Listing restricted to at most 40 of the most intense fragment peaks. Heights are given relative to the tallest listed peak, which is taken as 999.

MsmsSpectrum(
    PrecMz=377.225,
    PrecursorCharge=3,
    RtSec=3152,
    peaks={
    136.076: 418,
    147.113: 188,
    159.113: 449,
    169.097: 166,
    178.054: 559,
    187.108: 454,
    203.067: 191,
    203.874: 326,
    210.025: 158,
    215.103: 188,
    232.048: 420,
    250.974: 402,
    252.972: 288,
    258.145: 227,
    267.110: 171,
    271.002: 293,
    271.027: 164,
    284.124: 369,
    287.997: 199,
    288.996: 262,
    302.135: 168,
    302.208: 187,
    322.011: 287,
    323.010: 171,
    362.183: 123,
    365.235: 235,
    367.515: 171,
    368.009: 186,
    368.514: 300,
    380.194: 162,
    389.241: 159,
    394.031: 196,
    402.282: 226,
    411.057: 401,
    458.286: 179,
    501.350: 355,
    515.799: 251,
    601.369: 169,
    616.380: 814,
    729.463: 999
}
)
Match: VDSVLDVVRK, firm, 99%
Modifications: none | Elemental formula: C49H88N14O16 | Cleavages seen: 8 of 9 | Specificity: one end was not made by the enzyme | Order not shown by the fragments: V8-R9
Peak annotations:
147.113,y1
402.282,y3
501.350,y4
616.380,y5
729.463,y6
365.235,y6(2+)
458.286,y8(2+)
515.799,y9(2+)
215.103,b2
302.135,b3
284.124,b3-18
187.108,a2

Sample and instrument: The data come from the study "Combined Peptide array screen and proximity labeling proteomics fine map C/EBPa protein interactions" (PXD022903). The analysed material came from Homo sapiens. Recorded for this sample: strain: NB4; material: cells; extract: neutravidin pulldown of biotinylated proteins; method: BioID, label-free DDA, Q Exactive HF-X. Proteins were subjected to digestion with trypsin. The spectra were recorded with HCD fragmentation.